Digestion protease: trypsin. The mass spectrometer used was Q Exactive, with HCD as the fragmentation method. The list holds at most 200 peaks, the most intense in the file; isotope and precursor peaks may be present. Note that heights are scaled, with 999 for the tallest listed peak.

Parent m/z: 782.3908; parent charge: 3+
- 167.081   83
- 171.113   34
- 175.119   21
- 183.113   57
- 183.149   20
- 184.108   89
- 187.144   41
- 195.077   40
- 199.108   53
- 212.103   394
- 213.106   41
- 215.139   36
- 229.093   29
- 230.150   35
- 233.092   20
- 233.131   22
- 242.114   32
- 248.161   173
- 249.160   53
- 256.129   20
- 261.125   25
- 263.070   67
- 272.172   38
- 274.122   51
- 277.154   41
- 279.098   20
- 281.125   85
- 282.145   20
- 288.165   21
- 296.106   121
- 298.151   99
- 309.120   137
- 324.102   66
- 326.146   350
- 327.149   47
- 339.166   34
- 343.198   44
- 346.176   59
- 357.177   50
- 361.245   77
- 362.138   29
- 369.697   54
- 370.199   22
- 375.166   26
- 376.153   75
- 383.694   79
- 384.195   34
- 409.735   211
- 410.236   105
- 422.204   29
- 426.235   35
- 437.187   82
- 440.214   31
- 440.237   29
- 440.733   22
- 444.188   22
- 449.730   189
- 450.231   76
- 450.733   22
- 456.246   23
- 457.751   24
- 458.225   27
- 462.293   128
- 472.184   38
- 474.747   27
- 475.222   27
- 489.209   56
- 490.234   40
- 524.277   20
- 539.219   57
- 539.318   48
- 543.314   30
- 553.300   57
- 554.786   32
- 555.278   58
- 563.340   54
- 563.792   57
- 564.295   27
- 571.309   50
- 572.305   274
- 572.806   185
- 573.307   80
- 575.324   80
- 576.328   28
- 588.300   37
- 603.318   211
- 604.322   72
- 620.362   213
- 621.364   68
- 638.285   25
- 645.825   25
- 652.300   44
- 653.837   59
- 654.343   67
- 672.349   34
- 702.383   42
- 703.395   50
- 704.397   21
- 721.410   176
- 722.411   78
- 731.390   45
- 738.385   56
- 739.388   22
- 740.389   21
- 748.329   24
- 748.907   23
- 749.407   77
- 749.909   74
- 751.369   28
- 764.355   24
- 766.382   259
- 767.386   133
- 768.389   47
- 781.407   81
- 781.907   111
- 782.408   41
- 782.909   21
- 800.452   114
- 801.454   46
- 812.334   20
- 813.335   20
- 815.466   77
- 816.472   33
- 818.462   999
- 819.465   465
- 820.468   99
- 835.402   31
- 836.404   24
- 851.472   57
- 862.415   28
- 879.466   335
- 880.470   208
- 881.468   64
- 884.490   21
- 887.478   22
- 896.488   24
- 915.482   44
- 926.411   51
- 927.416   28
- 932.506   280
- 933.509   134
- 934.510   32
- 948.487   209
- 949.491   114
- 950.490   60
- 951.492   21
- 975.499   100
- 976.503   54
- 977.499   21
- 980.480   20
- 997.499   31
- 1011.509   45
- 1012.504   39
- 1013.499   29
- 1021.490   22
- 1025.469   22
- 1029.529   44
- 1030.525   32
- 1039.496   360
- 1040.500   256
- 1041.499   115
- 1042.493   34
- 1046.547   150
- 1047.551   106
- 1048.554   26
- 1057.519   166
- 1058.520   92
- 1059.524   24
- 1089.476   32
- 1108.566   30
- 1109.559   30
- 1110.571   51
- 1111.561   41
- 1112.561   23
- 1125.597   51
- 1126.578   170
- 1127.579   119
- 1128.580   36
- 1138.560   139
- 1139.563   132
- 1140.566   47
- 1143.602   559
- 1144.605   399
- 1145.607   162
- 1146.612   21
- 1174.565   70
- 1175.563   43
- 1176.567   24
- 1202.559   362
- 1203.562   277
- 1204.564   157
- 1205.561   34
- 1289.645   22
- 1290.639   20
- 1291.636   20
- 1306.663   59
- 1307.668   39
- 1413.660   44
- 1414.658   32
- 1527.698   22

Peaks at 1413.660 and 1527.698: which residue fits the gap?
Gap of 114.038 observed, consistent with residue mass 114.043 for asparagine (N).

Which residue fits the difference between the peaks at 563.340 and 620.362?
For a gap of 57.022, the match is glycine (G), with residue mass 57.021.

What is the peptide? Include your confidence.
1. KVDM(ox)IYLC(cam)YPNNPTGTTLTK (firm, 99%)

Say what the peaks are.
ion	m/z
y(2)	248.161
y(3)	361.245
y(4)	462.293
y(5)	563.340
y(6)	620.362
y(7)	721.410
y(8)	818.462
y(8)^2	409.735
y(9)	932.506
y(10)	1046.547
y(11)	1143.602
y(11)^2	572.305
y(12)	1306.663
y(12)^2	653.837
b(3)	343.198
b(4)	490.234
b(5)	603.318
b(6)	766.382
b(6)^2	383.694
b(7)	879.466
b(7)^2	440.237
b(8)	1039.496
b(9)	1202.559
b(11)	1413.660
b(12)	1527.698
b(12)^2	764.355
y(2)-H2O	230.150
y(7)-H2O	703.395
y(8)-H2O	800.452
y(9)-NH3	915.482
y(9)-H2O^2	457.751
y(10)-NH3	1029.529
y(11)-H2O	1125.597
y(11)-NH3	1126.578
y(11)-NH3^2	563.792
y(12)-NH3	1289.645
b(4)-CH4SO	426.235
b(5)-CH4SO	539.318
b(6)-CH4SO	702.383
b(7)-CH4SO	815.466
b(8)-CH4SO	975.499
b(8)-H2O	1021.490
b(9)-CH4SO	1138.560
a(5)	575.324
a(6)	738.385
a(7)	851.472
a(9)	1174.565
int(PT-CO)	171.113
int(PN-CO)	184.108
int(TL-CO)	187.144
int(PT)	199.108
int(PN)	212.103
int(TL)	215.139
int(NN)	229.093
int(M(ox)I-CO)	233.131
int(IY-CO)	249.160
int(PTG)	256.129
int(M(ox)I)	261.125
int(DM(ox))	263.070
int(LC(cam))	274.122
int(IY)	277.154
int(C(cam)Y-CO)	296.106
int(C(cam)Y)	324.102
int(PNN)	326.146
int(PTGT)	357.177
int(VDM(ox))	362.138
int(YPN)	375.166
int(DM(ox)I)	376.153
int(YLC(cam))	437.187
int(PTGTT)	458.225
int(VDM(ox)I)	475.222
int(YPNN)	489.209
int(DM(ox)IY)	539.219
int(PTGTTL)	571.309
int(PN)+i	213.106
int(PNN)+i	327.149
b(6)^2+i	384.195
y(8)^2+i	410.236
y(11)-NH3^2+i	564.295
y(11)^2+i	572.806
y(11)^2+2i	573.307
a(5)+i	576.328
b(5)+i	604.322
y(6)+i	621.364
y(12)^2+i	654.343
y(7)-H2O+i	704.397
y(7)+i	722.411
a(6)+i	739.388
a(6)+2i	740.389
b(6)+i	767.386
b(6)+2i	768.389
y(8)-H2O+i	801.454
b(7)-CH4SO+i	816.472
y(8)+i	819.465
y(8)+2i	820.468
b(7)+i	880.470
b(7)+2i	881.468
y(9)+i	933.509
y(9)+2i	934.510
b(8)-CH4SO+i	976.503
b(8)-CH4SO+2i	977.499
y(10)-NH3+i	1030.525
b(8)+i	1040.500
b(8)+2i	1041.499
b(8)+3i	1042.493
y(10)+i	1047.551
y(10)+2i	1048.554
y(11)-NH3+i	1127.579
y(11)-NH3+2i	1128.580
b(9)-CH4SO+i	1139.563
b(9)-CH4SO+2i	1140.566
y(11)+i	1144.605
y(11)+2i	1145.607
y(11)+3i	1146.612
a(9)+i	1175.563
a(9)+2i	1176.567
b(9)+i	1203.562
b(9)+2i	1204.564
b(9)+3i	1205.561
y(12)-NH3+i	1290.639
y(12)-NH3+2i	1291.636
y(12)+i	1307.668
b(11)+i	1414.658

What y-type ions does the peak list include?
y2, y3, y4, y5, y6, y7, y8, y9, y10, y11 and y12.

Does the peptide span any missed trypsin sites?
1: after K1.